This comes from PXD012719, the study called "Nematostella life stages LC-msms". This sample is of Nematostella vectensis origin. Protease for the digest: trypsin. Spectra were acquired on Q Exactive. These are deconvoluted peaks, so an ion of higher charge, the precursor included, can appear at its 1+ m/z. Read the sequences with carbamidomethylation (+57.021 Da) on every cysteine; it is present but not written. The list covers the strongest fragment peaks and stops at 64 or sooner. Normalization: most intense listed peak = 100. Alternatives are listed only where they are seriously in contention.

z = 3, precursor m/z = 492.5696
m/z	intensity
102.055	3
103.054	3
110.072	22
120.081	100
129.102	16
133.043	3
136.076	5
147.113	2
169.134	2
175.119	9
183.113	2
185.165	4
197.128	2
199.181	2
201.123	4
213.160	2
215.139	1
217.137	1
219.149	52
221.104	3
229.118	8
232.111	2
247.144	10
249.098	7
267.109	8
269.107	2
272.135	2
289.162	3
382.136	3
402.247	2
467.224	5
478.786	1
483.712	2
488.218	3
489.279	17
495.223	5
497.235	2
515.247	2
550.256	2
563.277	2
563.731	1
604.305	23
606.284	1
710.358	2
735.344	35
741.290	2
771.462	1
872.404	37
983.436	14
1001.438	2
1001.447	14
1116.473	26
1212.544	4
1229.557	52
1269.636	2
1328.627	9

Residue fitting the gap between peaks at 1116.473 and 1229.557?
Delta = 113.084; match: leucine or isoleucine (L/I) (residue mass 113.084).

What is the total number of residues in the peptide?
Residues: 12.

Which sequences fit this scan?
FVLDEHMDSINR - 0.99

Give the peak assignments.
E immonium	102.055
H immonium	110.072
F immonium	120.081
y1	175.119
internal SI-H2O	183.113
internal VL-CO	185.165
internal SI	201.123
internal VL	213.160
a2	219.149
internal LD	229.118
b2	247.144
internal EH-H2O	249.098
internal EH	267.109
internal HM	269.107
y2-NH3	272.135
y2	289.162
internal DEH	382.136
y3	402.247
y4	489.279
internal LDEH	495.223
y6	735.344
b7	872.404
y8-H2O	983.436
y8	1001.447
y9	1116.473
y10	1229.557
y11	1328.627

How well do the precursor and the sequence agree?
We calculate m/z 492.5698, so the error is -0.3 ppm.

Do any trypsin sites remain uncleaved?
No missed cleavages.